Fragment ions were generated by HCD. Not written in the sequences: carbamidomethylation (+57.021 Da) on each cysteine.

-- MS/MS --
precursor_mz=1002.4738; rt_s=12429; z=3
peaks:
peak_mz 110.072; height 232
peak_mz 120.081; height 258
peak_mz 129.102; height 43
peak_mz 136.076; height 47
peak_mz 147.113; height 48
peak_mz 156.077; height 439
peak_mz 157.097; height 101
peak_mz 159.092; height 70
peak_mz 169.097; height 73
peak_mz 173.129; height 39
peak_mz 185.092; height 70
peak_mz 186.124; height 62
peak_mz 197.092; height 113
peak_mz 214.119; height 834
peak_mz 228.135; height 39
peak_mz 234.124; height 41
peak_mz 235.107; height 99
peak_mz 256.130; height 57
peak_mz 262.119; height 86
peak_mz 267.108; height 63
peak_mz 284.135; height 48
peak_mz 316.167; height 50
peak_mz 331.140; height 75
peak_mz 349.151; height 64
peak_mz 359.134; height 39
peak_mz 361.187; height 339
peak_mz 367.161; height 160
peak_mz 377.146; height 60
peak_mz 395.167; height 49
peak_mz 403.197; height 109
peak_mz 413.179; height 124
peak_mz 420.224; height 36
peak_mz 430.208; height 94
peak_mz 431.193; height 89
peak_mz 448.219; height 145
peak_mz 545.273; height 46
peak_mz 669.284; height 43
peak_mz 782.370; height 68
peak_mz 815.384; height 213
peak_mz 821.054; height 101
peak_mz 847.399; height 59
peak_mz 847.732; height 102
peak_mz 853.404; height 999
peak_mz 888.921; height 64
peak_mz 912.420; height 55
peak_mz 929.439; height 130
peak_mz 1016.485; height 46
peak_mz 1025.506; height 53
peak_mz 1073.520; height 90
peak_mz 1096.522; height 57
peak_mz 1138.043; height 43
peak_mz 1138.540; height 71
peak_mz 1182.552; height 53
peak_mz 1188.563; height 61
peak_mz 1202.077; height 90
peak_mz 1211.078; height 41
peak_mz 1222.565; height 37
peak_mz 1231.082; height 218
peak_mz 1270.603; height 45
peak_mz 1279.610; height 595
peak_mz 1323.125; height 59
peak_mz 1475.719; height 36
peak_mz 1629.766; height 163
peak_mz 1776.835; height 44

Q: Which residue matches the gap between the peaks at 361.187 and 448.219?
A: gap=87.032; residue=serine (S); residue mass=87.032

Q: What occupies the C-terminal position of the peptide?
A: Histidine, written H.

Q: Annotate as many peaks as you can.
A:
m/z 110.07: Imm-H
m/z 120.08: Imm-F
m/z 136.08: Imm-Y
m/z 156.08: y1
m/z 157.10: SP-28 internal
m/z 159.09: Imm-W
m/z 185.09: SP internal
m/z 186.12: a2
m/z 197.09: b2-17
m/z 214.12: b2
m/z 234.12: NF-28 internal
m/z 235.11: FS internal
m/z 256.13: PGT internal
m/z 262.12: NF internal
m/z 267.11: y2-17
m/z 284.14: y2
m/z 331.14: NFS-18 internal
m/z 349.15: NFS internal
m/z 361.19: b3
m/z 367.16: PPGD internal
m/z 395.17: y3-18
m/z 403.20: FPGT internal
m/z 413.18: y3
m/z 420.22: a4
m/z 430.21: b4-18
m/z 431.19: b4-17
m/z 448.22: b4
m/z 545.27: b5
m/z 815.38: y13(2+)
m/z 888.92: y14(2+)
m/z 912.42: y7
m/z 1025.51: y8
m/z 1096.52: y18(2+)
m/z 1182.55: y20(2+)
m/z 1188.56: y9
m/z 1222.57: y21-17(2+)
m/z 1231.08: y21(2+)
m/z 1270.60: y22-18(2+)
m/z 1279.61: y22(2+)
m/z 1323.13: y23(2+)
m/z 1629.77: y13
m/z 1776.84: y14

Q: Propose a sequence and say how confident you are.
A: VNFSPPGDTNSLFPGTWYLERVDEQH (firm, 99%)

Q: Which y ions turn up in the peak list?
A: y1, y2, y3, y7, y8, y9, y13, y14, y18, y20, y21, y22 and y23.

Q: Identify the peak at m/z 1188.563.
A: m/z 1188.563 represents y9, namely the last 9 residues (YLERVDEQH), charge 1+.

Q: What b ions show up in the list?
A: b2, b3, b4 and b5.